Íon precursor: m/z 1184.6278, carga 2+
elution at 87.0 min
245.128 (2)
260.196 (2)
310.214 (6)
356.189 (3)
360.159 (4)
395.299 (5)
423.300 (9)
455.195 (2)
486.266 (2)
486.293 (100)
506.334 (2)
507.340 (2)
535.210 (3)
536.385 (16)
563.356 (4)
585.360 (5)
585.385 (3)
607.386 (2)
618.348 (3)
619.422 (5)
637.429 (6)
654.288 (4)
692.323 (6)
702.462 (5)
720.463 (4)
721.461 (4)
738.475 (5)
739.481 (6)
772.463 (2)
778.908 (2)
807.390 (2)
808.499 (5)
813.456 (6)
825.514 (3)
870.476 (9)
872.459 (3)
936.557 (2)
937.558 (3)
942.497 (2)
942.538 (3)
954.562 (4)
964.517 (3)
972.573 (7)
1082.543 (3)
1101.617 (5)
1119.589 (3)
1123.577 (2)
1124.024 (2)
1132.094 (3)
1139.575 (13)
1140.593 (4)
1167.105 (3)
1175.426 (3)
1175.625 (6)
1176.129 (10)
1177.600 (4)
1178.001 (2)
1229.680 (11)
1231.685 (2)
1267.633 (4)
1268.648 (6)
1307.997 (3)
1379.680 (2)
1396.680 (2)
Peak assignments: 260.20 -> y2+; 486.29 -> y4+; 585.36 -> y5+; 813.46 -> y7+; 870.48 -> y8+; 1082.54 -> y10+; 1139.58 -> y11+; 1267.63 -> y12+; 1396.68 -> y13+; 310.21 -> b3+; 423.30 -> b4+; 536.39 -> b5+; 637.43 -> b6+; 738.48 -> b7+; 825.51 -> b8+; 972.57 -> b9+; 1101.62 -> b10+; 1229.68 -> b11+; 807.39 -> y15-NH3++; 619.42 -> b6-H2O+; 720.46 -> b7-H2O+; 954.56 -> b9-H2O+; 395.30 -> a4+; 1175.63 -> precursor-H2O++; 1176.13 -> precursor-NH3++
ID: LPVILTTSFEQGPN(deam)GPMVPELK
Assignment confidence: 0.70
Runners-up: LPVILTTSFEQGPN(deam)GPMVPEIK - 0.30
Precursor neutral mass: 2367.241 Da

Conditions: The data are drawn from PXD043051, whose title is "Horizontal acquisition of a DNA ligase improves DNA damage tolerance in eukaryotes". The specimen is from Adineta vaga. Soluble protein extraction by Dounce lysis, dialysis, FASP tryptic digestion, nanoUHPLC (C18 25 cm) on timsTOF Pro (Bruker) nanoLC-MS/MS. Conditions of this sample: material: whole animal soluble protein extract. Enzyme: trypsin. The mass spectrometer was timsTOF Pro.